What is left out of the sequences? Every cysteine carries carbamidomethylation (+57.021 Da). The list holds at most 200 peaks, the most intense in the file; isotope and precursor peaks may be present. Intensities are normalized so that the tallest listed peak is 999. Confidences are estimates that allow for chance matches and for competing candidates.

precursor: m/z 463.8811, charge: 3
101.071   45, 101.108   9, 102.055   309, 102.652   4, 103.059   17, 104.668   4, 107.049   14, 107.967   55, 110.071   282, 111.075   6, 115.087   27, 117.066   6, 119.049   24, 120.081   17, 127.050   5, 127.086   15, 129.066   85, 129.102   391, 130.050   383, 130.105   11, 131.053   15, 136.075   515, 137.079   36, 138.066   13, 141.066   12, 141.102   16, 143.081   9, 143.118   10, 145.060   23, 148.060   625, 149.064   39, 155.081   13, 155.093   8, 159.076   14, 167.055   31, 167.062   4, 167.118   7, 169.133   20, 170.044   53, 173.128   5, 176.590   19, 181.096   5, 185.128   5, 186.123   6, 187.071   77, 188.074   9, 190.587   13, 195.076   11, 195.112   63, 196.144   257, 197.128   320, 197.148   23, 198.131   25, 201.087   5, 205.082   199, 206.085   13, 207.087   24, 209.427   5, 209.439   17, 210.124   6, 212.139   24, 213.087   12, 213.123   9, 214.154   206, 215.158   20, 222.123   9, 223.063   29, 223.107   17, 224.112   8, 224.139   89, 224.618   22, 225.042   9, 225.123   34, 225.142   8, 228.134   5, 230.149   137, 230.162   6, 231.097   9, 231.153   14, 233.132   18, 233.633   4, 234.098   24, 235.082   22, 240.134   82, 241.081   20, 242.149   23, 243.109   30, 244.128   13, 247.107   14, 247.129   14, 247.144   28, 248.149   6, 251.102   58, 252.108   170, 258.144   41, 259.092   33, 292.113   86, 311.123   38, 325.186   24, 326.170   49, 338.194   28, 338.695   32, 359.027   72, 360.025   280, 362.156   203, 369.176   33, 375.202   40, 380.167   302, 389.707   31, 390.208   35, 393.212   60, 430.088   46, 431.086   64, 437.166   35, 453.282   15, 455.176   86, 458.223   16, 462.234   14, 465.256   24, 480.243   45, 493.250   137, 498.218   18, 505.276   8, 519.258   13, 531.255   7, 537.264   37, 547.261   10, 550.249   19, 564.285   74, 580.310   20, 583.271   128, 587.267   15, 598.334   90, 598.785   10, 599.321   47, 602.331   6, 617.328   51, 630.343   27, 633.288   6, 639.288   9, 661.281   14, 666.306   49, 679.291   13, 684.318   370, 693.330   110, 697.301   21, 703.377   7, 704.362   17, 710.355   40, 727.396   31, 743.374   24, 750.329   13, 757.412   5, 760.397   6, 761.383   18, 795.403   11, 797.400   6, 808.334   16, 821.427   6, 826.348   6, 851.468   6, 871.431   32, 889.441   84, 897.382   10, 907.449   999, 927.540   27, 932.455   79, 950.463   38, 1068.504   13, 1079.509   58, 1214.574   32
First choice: HNQLAEKEEYE
Confidence: firm, 99%
Mods: none | Formula: C59H88N16O23 | Monoisotopic mass: 1388.6208 Da | Precursor mass error: +0.5 ppm | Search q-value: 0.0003 | Protein match: Heat shock 70 kDa protein 6 (HSPA6, P17066) | Species: Homo sapiens | Observed mass: 1388.621 Da | Order not fixed by the main ion series: H1-N2
Ion assignments:
ion	m/z
immonium Q	101.07
immonium K	101.11
immonium E	102.06
immonium E iso1	103.06
immonium H	110.07
immonium H iso1	111.08
y1-H2O	130.05
y1-H2O iso1	131.05
immonium Y	136.08
immonium Y iso1	137.08
y1	148.06
y1 iso1	149.06
b3++	190.59
b2-H2O	234.10
b2-NH3	235.08
b4++	247.13
b2	252.11
y2	311.12
b3-H2O	362.16
b3	380.17
AEKE internal	458.22
a4	465.26
b4	493.25
b9-H2O++	531.26
b5-NH3	547.26
KEEY internal	550.25
b5	564.29
y5-H2O	679.29
b6	693.33
y5	697.30
y6-H2O	808.33
b7	821.43
y6	826.35
y7	897.38
b8-H2O	932.46
b8	950.46
b9	1079.51

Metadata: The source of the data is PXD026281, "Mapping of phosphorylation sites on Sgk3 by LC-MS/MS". Organism(s): Homo sapiens. The sample: strain: HEK 293T cells (expression host); material: purified recombinant Sgk3 protein; extract: GluC digest. The digesting enzyme was Glu-C. The peptides were measured on Q Exactive. Charge deconvolution was applied to those fragments whose charge was readable.